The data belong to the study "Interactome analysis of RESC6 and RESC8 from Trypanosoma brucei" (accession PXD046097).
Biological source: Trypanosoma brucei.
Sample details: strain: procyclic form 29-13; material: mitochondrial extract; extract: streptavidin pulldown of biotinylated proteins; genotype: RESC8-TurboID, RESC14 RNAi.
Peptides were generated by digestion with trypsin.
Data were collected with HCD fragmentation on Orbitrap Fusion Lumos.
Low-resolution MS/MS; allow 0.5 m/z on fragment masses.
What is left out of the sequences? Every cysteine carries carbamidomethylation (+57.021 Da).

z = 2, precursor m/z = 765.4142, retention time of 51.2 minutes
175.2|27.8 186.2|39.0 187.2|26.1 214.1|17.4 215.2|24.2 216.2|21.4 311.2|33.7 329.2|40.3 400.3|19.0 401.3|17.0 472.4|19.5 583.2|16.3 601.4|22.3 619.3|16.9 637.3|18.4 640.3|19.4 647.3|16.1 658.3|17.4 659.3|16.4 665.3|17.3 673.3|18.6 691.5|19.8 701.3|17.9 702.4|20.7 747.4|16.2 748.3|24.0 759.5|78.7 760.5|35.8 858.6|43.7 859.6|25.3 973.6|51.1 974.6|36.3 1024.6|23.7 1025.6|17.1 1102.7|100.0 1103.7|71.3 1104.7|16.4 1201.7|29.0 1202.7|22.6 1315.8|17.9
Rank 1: LTNVEDVGTEALLR
How sure: almost certain
Modified residues: none
Elemental formula: C65H112N18O24
Theoretical neutral mass: 1528.8097 Da
Precursor mass error: +2.7 ppm
Share of listed intensity explained: 67%
Cleavages seen: 11 of 13
Residues whose order the peaks leave open: L1-T2
Assignments:
175.2	y1
215.2	b2
311.2	b3-H2O
329.2	b3
400.3	a4
401.3	y3
472.4	y4
601.4	y5
658.3	y12++
702.4	y6
759.5	y7
760.5	y7 M+1
858.6	y8
859.6	y8 M+1
973.6	y9
974.6	y9 M+1
1102.7	y10
1103.7	y10 M+1
1201.7	y11
1202.7	y11 M+1
1315.8	y12